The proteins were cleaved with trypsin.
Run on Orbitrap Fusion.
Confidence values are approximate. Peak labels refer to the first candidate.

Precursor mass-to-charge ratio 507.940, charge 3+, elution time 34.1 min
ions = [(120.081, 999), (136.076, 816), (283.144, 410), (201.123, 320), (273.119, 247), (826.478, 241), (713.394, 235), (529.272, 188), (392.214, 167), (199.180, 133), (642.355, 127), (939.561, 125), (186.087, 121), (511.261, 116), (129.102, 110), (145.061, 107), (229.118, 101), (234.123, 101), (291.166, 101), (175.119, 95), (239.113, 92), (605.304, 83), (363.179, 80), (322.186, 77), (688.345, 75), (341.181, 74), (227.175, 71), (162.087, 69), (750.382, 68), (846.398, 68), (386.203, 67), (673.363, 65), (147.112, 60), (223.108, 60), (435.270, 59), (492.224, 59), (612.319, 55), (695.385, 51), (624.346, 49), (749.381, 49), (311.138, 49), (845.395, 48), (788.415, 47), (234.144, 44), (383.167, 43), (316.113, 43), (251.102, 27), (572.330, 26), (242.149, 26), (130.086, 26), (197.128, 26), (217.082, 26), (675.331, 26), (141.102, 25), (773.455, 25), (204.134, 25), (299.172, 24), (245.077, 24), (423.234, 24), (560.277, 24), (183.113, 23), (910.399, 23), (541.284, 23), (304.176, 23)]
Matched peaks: imm. F 120.081; y1-H2O 129.102; y1-NH3 130.086; imm. Y 136.076; int SG 145.061; y1 147.112; int GQ 186.087; int LL-CO 199.180; y2 204.134; int YS-CO 223.108; int LL 227.175; int HT 239.113; int QL 242.149; int YS 251.102; int SGQ 273.119; a2 283.144; y3 291.166; int GQL 299.172; b2 311.138; int AIH 322.186; int HTSG 383.167; int SGQL 386.203; y4 392.214; int AIHT 423.234; int LAIH 435.270; y5-H2O 511.261; y5 529.272; y6-H2O 624.346; y6 642.355; y7-H2O 695.385; y7 713.394; y8 826.478; y9 939.561
Best match: FYSGQLLAIHTSGK, 99%
Mods: none
Explained intensity: 73%
Bond coverage: 10 of 13
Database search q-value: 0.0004